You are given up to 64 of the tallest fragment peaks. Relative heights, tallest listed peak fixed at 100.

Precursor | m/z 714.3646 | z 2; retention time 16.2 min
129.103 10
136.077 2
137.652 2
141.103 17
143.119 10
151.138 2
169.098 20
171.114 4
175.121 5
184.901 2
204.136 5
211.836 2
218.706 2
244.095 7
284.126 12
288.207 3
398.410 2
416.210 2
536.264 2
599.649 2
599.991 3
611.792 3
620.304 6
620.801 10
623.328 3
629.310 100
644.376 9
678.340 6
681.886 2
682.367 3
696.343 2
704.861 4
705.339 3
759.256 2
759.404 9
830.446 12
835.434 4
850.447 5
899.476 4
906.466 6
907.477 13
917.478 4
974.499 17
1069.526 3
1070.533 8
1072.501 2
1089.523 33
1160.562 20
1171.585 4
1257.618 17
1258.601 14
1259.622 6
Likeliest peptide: AVPADGSADQEVLR
Estimated probability: 99%
Runners-up: none close
PTMs: none | Formula: C59H98N18O23 | Calculated mass: 1426.7052 Da | Precursor mass error: +6.6 ppm | Intensity explained: 72% | Cleavages seen: 10 of 13 | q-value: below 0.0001 | Protein match: DUF4198 domain-containing protein (C3Y92_17885, A0A4P6HQF3) | Residues: 236-249
Peak identities:
y(12)^2 629.310
y(10) 1089.523
internal-PA 169.098
y(11) 1160.562
y(12) 1257.618
internal-PA-CO 141.103
y(9) 974.499
y(7) 830.446
internal-PAD 284.126
a(2) 143.119
y(12)-NH3^2 620.801
y(6) 759.404
y(5) 644.376
internal-DQ 244.095
y(12)-H2O^2 620.304
y(1) 175.121
y(8) 917.478
y(8)-H2O 899.476
b(2) 171.114
y(2) 288.207
y(10)-NH3 1072.501
y(10)-H2O^2 536.264

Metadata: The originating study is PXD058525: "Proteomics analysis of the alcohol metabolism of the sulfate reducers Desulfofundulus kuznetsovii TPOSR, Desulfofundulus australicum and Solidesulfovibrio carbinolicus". Sample details: material: cells; genotype: wild type; treatment: electron donor: ethanol; dose: 20 mM; medium: sulfate basal medium with cobalt and vitamin B12; time: mid-exponential phase. Proteins were subjected to digestion with trypsin. Spectra from Orbitrap Exploris 480, fragmentation method HCD.